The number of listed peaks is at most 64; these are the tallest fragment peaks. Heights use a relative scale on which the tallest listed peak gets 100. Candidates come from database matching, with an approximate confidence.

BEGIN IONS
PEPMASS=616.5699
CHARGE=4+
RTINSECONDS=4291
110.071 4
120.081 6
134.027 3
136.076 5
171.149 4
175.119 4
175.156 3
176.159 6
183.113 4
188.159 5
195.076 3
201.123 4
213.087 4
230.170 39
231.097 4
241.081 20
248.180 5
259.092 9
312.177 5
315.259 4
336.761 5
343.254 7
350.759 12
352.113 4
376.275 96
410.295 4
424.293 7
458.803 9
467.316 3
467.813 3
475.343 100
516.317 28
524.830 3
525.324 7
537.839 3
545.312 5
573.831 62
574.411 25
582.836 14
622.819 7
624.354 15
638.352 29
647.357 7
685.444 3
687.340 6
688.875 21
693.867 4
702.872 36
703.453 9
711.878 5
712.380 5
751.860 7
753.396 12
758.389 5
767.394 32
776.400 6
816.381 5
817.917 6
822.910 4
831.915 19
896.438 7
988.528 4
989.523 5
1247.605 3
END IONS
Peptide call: (tmt)-LK(tmt)FS(ph)DDEEEEEVVK(tmt)
Estimated confidence: firm, 99%
Molecular formula: C97[13C]12H175N19[15N]3O39P | Calculated mass: 2462.2438 Da | Error: +2.7 ppm | Matched intensity: 74% | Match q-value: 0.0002 | Residues the ladder does not order: S4-D6
Peaks accounted for: y1 (376.275), y2 (475.343), y3 (574.411), y4 (703.453), b1 (343.254), b2^2 (350.759), b3^2 (424.293), b6^2 (622.819), b7^2 (687.340), b8^2 (751.860), b9^2 (816.381), y4-H2O (685.444), b4-H3PO4^2 (458.803), b5-H3PO4^2 (516.317), b6-H3PO4^2 (573.831), b7-H3PO4^2 (638.352), b8-H3PO4^2 (702.872), b9-H3PO4^2 (767.394), b10-H3PO4^2 (831.915), b11-H3PO4^2 (896.438), a1 (315.259), int(EE-CO) (231.097), int(EE-H2O) (241.081), int(EE) (259.092), immonium F (120.081), whole tag (230.170)

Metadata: Material from Homo sapiens was analysed. Sample conditions: material: biliary tract cancer cells; strain: KKU-213; time: 30 min; extract: Fe(III)-IMAC phosphopeptide enrichment. The proteins had been digested by trypsin. The instrument in this experiment was Q Exactive.